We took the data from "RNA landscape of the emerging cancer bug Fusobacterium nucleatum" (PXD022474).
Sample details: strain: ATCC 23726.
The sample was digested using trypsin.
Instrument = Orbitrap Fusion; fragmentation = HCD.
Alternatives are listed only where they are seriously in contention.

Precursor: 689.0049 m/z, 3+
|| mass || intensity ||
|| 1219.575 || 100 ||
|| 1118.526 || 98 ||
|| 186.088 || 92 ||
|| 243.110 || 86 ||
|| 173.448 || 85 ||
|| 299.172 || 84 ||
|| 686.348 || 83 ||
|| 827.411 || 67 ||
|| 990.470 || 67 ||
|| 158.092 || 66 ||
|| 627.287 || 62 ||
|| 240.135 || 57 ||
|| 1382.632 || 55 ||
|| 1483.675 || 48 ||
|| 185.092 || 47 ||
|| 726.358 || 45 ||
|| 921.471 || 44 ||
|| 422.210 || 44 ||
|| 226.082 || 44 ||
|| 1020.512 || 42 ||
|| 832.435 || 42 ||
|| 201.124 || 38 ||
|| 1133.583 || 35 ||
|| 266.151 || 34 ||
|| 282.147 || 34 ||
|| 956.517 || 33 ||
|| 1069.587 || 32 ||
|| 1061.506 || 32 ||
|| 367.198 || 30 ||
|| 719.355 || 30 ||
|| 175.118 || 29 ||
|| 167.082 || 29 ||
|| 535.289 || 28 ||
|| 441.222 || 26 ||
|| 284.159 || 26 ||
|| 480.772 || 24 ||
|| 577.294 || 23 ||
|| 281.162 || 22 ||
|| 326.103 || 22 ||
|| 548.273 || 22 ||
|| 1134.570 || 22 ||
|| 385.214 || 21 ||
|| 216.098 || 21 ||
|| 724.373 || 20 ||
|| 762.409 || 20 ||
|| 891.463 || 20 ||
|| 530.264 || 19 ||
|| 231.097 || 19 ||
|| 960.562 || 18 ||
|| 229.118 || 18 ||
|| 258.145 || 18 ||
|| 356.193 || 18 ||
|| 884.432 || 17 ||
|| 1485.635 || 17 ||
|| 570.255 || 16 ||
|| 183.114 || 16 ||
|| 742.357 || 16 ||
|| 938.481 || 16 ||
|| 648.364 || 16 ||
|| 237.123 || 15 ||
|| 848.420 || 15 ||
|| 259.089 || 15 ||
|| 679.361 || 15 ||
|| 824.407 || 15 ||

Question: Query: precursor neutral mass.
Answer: It comes to 2063.993 Da, via (m/z − 1.00728) × 3.

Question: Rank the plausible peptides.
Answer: NALPSVTYTGAYTVGEHER
Match confidence: confident, 99%
Alternatives: -

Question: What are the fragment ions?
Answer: 158.092 = a2 | 167.082 = internal-PS-18 | 175.118 = y1 | 183.114 = internal-VT-18 | 185.092 = internal-PS | 186.088 = b2 | 201.124 = internal-VT | 240.135 = internal-TVG-18 | 258.145 = internal-TVG | 266.151 = internal-PSV-18 | 281.162 = b3-18 | 282.147 = b3-17 | 284.159 = internal-PSV | 299.172 = b3 | 441.222 = y3 | 548.273 = internal-PSVTY | 627.287 = y5 | 726.358 = y6 | 742.357 = y13^2+ | 827.411 = y7 | 990.470 = y8 | 1061.506 = y9 | 1118.526 = y10 | 1219.575 = y11 | 1382.632 = y12 | 1483.675 = y13

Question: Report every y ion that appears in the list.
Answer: y1, y3, y5, y6, y7, y8, y9, y10, y11, y12 and y13.

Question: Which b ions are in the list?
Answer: b2 and b3.

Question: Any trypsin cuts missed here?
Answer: No missed cleavages.

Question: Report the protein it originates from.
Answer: Outer membrane efflux protein (tolC, D5REV9), residues 56 to 74.